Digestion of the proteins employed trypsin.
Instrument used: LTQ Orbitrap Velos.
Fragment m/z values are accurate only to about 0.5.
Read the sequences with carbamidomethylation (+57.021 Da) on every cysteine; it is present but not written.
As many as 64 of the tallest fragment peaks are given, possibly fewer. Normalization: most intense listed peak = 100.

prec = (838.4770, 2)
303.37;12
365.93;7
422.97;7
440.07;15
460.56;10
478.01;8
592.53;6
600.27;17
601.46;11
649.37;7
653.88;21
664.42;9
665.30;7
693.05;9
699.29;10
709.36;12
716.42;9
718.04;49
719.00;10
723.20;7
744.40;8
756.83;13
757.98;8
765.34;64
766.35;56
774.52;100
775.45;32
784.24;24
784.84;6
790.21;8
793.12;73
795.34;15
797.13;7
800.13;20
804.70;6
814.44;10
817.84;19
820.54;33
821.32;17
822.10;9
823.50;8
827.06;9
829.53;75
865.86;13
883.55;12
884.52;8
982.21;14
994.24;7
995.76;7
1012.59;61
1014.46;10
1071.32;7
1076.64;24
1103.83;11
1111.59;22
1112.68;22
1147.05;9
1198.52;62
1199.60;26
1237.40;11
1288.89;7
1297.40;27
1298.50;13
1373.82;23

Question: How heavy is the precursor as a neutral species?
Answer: 1674.939 Da. Working: subtract the proton mass 1.00728 from the m/z, then multiply by 2.

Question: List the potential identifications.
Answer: KLHVSVEALVCHRK (confidence 99%)

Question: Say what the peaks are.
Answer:
* 303.37 = y2
* 440.07 = y3
* 600.27 = y4
* 649.37 = y11²⁺
* 664.42 = b6
* 699.29 = y5
* 718.04 = y12²⁺
* 774.52 = y13²⁺
* 795.34 = y6-NH3
* 829.53 = prec-H2O²⁺
* 883.55 = y7
* 884.52 = y7 13C
* 1012.59 = y8
* 1076.64 = b10
* 1111.59 = y9
* 1198.52 = y10
* 1199.60 = y10 13C
* 1373.82 = b12

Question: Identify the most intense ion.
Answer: Peak at m/z 774.52, assigned y13²⁺: the last 13 residues (LHVSVEALVCHRK), charge 2+.

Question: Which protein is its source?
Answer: Sorting nexin-2 (SNX2, O60749), residues 322 to 335.

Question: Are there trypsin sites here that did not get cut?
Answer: 2 found, after K1 and R13.

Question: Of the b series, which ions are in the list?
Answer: b6, b10 and b12.